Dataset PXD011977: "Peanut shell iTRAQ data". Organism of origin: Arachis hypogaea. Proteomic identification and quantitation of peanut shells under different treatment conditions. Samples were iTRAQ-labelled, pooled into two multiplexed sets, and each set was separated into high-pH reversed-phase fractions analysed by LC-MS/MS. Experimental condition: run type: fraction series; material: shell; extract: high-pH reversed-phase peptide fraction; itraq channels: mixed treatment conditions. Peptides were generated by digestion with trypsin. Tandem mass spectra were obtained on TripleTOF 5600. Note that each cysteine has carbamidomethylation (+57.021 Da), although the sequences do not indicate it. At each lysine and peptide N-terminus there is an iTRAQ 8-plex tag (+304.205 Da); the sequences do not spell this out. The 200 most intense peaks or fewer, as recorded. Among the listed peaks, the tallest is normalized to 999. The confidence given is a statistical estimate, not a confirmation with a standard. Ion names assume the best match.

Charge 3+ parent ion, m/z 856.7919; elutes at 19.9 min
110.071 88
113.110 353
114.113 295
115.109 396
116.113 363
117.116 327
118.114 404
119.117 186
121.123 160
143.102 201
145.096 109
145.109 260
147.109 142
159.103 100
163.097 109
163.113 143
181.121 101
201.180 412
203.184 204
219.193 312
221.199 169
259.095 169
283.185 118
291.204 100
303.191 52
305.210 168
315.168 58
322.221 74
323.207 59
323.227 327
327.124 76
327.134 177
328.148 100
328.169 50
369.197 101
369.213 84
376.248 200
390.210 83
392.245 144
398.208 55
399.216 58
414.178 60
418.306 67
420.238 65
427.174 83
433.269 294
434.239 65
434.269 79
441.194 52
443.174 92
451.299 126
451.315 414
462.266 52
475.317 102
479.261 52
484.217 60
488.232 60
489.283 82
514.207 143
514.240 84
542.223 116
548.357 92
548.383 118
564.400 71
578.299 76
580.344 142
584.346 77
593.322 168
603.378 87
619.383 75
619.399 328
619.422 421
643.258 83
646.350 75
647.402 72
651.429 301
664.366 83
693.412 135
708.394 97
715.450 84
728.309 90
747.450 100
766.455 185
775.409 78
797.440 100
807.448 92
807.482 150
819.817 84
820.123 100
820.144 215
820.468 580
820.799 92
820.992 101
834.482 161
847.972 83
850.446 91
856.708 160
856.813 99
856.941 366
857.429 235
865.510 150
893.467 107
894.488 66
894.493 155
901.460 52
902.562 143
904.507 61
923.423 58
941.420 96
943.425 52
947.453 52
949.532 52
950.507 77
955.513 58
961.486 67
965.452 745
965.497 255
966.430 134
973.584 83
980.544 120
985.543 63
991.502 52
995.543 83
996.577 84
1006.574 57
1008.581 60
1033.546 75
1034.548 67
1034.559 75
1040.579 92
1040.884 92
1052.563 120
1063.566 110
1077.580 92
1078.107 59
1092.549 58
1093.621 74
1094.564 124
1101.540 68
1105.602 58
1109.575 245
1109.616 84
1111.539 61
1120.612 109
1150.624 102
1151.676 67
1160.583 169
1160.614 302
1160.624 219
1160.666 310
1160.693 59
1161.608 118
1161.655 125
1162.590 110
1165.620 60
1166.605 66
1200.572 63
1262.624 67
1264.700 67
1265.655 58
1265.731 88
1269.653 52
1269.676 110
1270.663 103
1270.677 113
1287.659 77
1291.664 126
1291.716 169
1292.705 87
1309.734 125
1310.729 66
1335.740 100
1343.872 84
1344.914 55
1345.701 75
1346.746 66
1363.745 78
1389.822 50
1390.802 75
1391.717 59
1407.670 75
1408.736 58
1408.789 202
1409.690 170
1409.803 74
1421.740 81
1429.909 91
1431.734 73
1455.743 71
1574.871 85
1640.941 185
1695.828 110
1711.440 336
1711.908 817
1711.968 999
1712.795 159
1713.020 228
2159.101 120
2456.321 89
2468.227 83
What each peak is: [(451.315, "y(1) +K"), (619.399, "y(3) +PA"), (747.450, "y(5) +GA"), (834.482, "y(6) +S"), (949.532, "y(7) +D"), (1063.566, "y(9) +GG"), (1160.624, "y(10) +P"), (433.269, "b(1) +Q"), (580.344, "b(2) +F"), (693.412, "b(3) +L"), (807.482, "b(4) +N"), (894.493, "b(5) +S"), (995.543, "b(6) +T"), (1052.563, "b(7) +G"), (1109.575, "b(8) +G"), (1408.789, "b(11) +VTV"), (1034.559, "b(7)-H2O"), (1092.549, "b(8)-NH3"), (1291.716, "b(10)-H2O"), (1391.717, "b(11)-NH3"), (305.210, "intact tag"), (113.110, "tag reporter"), (114.113, "tag reporter"), (115.109, "tag reporter"), (116.113, "tag reporter"), (117.116, "tag reporter"), (118.114, "tag reporter"), (119.117, "tag reporter"), (121.123, "tag reporter"), (434.269, "b(1) iso1"), (1409.803, "b(11) iso1")]
Plausible peptides:
1. QFLNSTGGVTVPGGDSGAPAK (0.99)
Modifications: only the fixed ones; Monoisotopic mass: 2567.3805 Da; Precursor error: -10.4 ppm; Cleavages seen: 15 of 20; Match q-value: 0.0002